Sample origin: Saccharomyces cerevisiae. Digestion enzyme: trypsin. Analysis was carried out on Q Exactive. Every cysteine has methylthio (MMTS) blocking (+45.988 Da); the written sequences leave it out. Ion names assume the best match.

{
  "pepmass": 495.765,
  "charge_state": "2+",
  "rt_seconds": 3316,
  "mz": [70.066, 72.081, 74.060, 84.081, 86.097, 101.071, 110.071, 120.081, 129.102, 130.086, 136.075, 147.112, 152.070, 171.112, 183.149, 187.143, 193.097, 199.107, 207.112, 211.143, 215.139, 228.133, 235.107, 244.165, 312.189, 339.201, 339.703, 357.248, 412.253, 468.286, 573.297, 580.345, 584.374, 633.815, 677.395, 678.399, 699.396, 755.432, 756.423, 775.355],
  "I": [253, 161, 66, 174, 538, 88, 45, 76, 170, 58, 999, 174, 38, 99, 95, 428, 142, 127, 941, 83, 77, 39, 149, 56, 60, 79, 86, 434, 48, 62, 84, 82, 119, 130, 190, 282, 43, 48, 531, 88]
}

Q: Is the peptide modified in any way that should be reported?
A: The answer is no.

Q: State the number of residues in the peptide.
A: It contains 9 residues.

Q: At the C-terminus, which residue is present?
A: Lysine, symbol K.

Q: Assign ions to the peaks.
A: y_1 +K at 147.112 | y_3 +PL at 357.248 | y_5 +VQ at 584.374 | y_6 +D at 699.396 | y_7 +G at 756.423 | b_2 +AY at 235.107 | y_1-H2O at 129.102 | y_1-NH3 at 130.086 | a_2 at 207.112 | int(PL-CO) at 183.149 | int(PL) at 211.143 | int(VQ) at 228.133 | int(QPL) at 339.201 | imm. P at 70.066 | imm. V at 72.081 | imm. K-NH3 at 84.081 | imm. L/I at 86.097 | imm. Q at 101.071 | imm. Y at 136.075

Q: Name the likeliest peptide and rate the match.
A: AYGDVQPLK [99%]

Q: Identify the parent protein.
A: Adenosylhomocysteinase (SAH1, P39954), residues 39 to 47.